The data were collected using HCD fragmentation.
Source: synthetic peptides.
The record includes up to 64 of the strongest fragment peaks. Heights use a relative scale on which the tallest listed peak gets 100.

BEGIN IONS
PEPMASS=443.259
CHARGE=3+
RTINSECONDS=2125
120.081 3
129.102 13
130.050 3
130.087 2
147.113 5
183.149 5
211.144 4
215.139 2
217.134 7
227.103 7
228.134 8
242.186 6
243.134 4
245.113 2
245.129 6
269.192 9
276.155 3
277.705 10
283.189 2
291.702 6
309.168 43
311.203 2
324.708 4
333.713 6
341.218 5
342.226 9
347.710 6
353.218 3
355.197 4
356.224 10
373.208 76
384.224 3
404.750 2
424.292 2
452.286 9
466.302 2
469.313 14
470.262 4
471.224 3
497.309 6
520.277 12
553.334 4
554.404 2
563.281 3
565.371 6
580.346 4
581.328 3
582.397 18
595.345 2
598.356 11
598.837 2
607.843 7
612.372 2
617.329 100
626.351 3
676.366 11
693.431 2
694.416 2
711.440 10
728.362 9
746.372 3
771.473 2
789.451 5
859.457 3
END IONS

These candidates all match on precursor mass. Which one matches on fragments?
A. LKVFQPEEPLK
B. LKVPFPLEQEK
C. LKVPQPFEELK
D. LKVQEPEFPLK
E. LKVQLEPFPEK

E; LKVQLEPFPEK.

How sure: almost certain
Assignments:
Imm-F 120.081
y1-H2O 129.102
y1-NH3 130.087
y1 147.113
int(LE-CO) 215.139
int(PF-CO) 217.134
int(EP) 227.103
int(VQ) 228.134
b2 242.186
int(LE) 243.134
int(PF) 245.129
y2 276.155
b5-NH3²⁺ 283.189
b5²⁺ 291.702
y5²⁺ 309.168
int(VQL) 341.218
b6-NH3²⁺ 347.710
y3-H2O 355.197
b6²⁺ 356.224
y3 373.208
b7²⁺ 404.750
b4-NH3 452.286
b4 469.313
int(VQLE) 470.262
int(EPFP) 471.224
y4 520.277
a5 554.404
b5-NH3 565.371
b5 582.397
y10-H2O²⁺ 598.837
y10²⁺ 607.843
y5 617.329
b6-H2O 693.431
b6-NH3 694.416
b6 711.440
y6-H2O 728.362
y6 746.372
y7 859.457